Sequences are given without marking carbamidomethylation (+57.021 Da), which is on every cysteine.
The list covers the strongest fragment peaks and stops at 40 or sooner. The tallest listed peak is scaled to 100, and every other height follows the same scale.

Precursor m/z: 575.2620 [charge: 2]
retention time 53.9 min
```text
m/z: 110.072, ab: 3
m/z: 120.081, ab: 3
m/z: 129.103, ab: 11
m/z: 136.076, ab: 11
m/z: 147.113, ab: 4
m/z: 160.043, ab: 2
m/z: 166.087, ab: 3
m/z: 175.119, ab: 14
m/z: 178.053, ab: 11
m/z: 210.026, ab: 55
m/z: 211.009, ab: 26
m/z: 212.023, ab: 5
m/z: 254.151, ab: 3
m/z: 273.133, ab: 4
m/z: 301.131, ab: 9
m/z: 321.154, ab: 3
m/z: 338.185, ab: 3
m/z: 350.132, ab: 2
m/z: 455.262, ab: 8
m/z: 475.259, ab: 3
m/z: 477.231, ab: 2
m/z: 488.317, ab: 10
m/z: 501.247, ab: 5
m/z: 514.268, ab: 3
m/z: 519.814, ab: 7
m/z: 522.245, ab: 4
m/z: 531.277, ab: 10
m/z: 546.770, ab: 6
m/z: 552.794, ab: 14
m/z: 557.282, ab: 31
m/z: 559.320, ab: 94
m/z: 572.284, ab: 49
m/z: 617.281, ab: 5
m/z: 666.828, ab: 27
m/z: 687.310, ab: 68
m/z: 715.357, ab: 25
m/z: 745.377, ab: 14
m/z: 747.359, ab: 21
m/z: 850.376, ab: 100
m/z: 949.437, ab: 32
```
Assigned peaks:
y1 175.119
y2 338.185
y3 501.247
y4 572.284
y5 687.310
y6 850.376
y7 949.437
y2-NH3 321.154
Y immonium 136.076
Proposed peptide: EAVYDAYYR
Estimated confidence: 0.99
Next best: -
Chemical formula: C53H72N12O17; Calculated mass: 1148.5138 Da; Precursor mass error: -3.8 ppm; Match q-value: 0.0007; Residues whose order the peaks leave open: E1-A2

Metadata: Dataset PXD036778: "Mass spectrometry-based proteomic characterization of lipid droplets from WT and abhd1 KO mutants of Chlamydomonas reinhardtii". The sample was taken from Chlamydomonas reinhardtii. Lipid droplets were isolated from nitrogen-starved Chlamydomonas reinhardtii wild type and two abhd1 insertional knockout mutants. Label-free proteomics compares the LD protein composition between the mutants and wild type, with three replicates each. Conditions of this sample: material: isolated lipid droplets; treatment: nitrogen starvation; genotype: abhd1-1 knockout. The protease here was trypsin. MS used: Q Exactive HF.